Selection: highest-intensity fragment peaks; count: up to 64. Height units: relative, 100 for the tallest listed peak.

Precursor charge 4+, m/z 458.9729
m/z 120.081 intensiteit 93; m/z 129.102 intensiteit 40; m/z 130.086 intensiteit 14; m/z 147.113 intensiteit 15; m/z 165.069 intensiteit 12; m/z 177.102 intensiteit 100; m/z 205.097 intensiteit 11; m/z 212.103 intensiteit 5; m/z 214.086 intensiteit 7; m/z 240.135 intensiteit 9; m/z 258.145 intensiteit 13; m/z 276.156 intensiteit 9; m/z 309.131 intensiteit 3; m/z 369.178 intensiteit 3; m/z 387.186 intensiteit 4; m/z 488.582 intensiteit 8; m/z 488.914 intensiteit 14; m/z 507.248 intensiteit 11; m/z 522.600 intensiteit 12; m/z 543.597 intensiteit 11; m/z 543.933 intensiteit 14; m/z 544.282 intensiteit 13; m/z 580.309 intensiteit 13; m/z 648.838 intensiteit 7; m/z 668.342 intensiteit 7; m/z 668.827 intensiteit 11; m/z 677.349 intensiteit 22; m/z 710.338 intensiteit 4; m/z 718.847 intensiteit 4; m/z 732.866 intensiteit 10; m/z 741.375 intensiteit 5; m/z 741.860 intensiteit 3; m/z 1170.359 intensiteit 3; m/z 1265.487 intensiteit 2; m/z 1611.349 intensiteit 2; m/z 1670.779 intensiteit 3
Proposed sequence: GFM[Oxidation]QGHVNRQEKEEK (prob. 0.99)
Calculated mass: 1831.8635 Da
Mass error: -0.6 ppm
Bonds covered: 7 of 14
Organism: Homo sapiens
Precursor neutral mass: 1831.862 Da
Ions assigned:
ion	m/z
immonium F	120.081
y(1)-H2O	129.102
y(1)-NH3	130.086
y(1)	147.113
a(2)	177.102
b(2)	205.097
y(2)-H2O	258.145
y(2)	276.156
y(3)-H2O	387.186
y(13)+++	543.597
y(13)+++ M+1	543.933
y(9)++	580.309
y(10)++	648.838
y(11)-H2O++	668.342
y(11)-NH3++	668.827
y(11)++	677.349
y(12)-NH3++	732.866
y(12)++	741.375

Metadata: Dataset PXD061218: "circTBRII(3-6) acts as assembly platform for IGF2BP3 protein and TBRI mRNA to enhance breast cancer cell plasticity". The specimen is from Homo sapiens. Experimental condition: strain: MDA-MB-231; material: cell lysate; extract: RNA pull-down with biotinylated antisense probe, on-bead tryptic digest. Enzyme used for proteolysis: trypsin. Fragment spectra were generated by HCD and measured on Orbitrap Exploris 480.